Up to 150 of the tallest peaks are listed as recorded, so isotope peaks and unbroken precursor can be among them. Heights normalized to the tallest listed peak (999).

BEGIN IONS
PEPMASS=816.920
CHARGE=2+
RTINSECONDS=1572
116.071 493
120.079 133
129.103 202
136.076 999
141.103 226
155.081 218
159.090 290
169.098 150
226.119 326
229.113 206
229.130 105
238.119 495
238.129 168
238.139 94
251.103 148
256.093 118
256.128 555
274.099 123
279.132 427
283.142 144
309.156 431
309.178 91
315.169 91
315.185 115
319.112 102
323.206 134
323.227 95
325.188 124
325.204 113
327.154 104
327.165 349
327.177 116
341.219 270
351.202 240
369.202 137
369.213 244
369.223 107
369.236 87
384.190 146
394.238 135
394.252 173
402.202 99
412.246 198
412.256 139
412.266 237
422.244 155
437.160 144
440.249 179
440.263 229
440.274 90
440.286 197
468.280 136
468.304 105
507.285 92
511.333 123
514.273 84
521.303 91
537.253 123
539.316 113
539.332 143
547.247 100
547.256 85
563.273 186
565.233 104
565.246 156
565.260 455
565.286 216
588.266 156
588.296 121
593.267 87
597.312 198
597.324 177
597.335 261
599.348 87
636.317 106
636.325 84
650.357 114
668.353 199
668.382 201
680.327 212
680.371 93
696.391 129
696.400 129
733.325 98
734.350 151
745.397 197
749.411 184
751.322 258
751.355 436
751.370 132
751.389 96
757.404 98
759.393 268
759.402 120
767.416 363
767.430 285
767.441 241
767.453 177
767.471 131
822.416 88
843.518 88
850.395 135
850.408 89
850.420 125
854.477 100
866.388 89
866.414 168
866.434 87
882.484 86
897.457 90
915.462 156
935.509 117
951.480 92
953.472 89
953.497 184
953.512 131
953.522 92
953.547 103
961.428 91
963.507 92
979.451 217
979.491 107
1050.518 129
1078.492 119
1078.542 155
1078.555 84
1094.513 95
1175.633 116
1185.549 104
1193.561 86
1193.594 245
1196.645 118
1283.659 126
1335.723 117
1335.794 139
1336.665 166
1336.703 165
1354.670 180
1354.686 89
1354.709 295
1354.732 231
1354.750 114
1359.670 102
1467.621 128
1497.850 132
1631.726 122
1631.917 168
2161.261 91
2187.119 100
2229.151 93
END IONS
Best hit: APGTIVEVWKDSAYP [0.99]
Modifications: none
Molecular formula: C76H113N17O23
Theoretical neutral mass: 1631.8195 Da
Species: Homo sapiens
Order not shown by the fragments: A1-P2, K10-D11
Ions assigned:
Imm-Y 136.08
int PGT 256.13
int PGT-18 238.12
y1 116.07
b4-18 309.16
y2 279.13
b4 327.17
b3 226.12
b13 1354.71
Imm-W 159.09
b8 767.43
b14(2+) 759.39
y10 1193.59
int PGTI 369.21
a2 141.10
y6 680.33
b7 668.35
y10(2+) 597.31
b8-18 749.41
b5 440.25
int PGTIVE 597.32
y7 866.41
b13-18 1336.70
b5-18 422.24
b2 169.10
a5 412.26
int PGTIV 468.28
b9 953.51
b12 1283.66
int DSA 274.10
a6 511.33
y10-18(2+) 588.30
b11 1196.65
int DSA-18 256.09
b9-18 935.51
b7-18 650.36
b6 539.32
int KDSA 402.20
y9 1094.51
b6-18 521.30
int VEVW 514.27

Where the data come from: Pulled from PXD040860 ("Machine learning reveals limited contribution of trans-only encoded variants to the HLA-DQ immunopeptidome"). The sample was sourced from Homo sapiens. Experimental condition: run type: fraction series; strain: IHW09004; material: HLA-homozygous B lymphoblastoid cells; medium: RPMI with 15% fetal bovine serum and sodium pyruvate; extract: HLA-DQ-bound peptides (SPVL3 antibody affinity eluate); fraction: RP-HPLC fraction 24. Protease digestion: not performed. Acquired on TripleTOF 5600.